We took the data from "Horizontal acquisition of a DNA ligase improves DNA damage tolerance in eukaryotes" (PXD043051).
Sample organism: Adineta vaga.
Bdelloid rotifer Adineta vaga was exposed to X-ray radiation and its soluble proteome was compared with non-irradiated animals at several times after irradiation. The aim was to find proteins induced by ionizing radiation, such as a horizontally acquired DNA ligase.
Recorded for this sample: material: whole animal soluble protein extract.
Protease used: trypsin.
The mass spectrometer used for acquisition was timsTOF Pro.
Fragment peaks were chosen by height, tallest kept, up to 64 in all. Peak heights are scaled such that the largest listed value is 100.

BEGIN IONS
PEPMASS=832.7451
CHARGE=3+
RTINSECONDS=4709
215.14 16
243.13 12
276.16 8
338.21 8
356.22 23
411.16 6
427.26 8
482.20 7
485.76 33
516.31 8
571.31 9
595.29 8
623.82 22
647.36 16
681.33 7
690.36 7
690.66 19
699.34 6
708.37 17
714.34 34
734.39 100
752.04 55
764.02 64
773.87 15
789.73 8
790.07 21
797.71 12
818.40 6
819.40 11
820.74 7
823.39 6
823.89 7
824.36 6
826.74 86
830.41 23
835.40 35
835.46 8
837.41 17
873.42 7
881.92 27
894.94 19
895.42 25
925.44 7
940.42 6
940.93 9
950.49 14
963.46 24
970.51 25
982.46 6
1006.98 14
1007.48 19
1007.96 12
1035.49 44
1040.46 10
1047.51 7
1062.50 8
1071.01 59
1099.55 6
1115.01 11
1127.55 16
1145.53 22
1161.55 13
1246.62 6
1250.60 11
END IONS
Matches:
#1 ELIAGSHELGQDFEHVSMLLDR - 0.99
Modifications: none
Share of listed intensity explained: 77%
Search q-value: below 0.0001
Observed mass: 2495.213 Da
Residues whose order the peaks leave open: G10-Q11, H15-V16, L20-D21
Peak identities:
215.14,a2
243.13,b2
338.21,b3-H2O
356.22,b3
411.16,int GSHE
427.26,b4
485.76,y8^2+
516.31,y4
571.31,b6
623.82,y10^2+
647.36,y5
681.33,y11^2+
690.36,b7-H2O
699.34,b13^2+
708.37,b7
714.34,y19^3+
734.39,y6
752.04,y20^3+
773.87,y13^2+
789.73,y21^3+
790.07,y21^3+ isotope
819.40,b8-H2O
823.39,b15-H2O^2+
823.89,b15-NH3^2+
826.74,precursor-H2O^3+
830.41,y14^2+
837.41,b8
873.42,b16-NH3^2+
881.92,b16^2+
894.94,y15^2+
925.44,b17^2+
950.49,b9
963.46,y16^2+
970.51,y8
982.46,b18-NH3^2+
1006.98,y17^2+
1007.48,y17^2+ isotope
1035.49,y18^2+
1047.51,b19^2+
1062.50,y19-NH3^2+
1071.01,y19^2+
1099.55,y9
1127.55,y20^2+
1161.55,b21^2+
1246.62,y10
1250.60,b12